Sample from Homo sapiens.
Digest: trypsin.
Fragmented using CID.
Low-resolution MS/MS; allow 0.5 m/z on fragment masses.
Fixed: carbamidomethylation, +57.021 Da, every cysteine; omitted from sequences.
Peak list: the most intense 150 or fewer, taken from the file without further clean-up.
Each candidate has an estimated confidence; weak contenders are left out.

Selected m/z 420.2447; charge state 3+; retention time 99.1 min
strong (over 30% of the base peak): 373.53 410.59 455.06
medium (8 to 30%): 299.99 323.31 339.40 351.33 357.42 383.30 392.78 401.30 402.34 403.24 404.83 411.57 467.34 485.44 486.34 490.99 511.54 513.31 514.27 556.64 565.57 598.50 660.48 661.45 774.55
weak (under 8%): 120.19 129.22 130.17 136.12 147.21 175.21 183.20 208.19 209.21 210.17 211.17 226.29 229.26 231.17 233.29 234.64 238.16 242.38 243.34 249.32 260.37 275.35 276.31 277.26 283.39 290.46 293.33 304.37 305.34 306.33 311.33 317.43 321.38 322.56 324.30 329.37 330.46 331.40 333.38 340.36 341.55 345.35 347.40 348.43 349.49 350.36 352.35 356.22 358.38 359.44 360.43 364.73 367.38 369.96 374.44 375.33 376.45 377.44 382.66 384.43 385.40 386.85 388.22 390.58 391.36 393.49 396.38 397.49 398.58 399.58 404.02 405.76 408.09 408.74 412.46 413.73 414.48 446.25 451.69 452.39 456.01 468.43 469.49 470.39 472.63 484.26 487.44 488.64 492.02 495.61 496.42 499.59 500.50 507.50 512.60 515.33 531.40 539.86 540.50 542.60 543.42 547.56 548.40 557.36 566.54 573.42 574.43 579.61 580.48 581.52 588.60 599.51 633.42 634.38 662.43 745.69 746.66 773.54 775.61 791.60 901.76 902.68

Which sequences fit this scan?
KISKGCEVPLK
Est. probability: 0.95
Other possibilities: -

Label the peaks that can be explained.
373.53 y6²⁺ | 357.42 y3 | 514.27 b5 | 556.64 b10²⁺ or y10-H2O²⁺ | 358.38 y3 M+1 | 147.21 y1 | 515.33 b5 M+1

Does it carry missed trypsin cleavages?
Total missed: 2 (after K1 and K4).

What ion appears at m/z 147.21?
For m/z 147.21, the assignment is y1: the last residue (K), charge 1+.

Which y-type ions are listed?
y1, y3 and y6.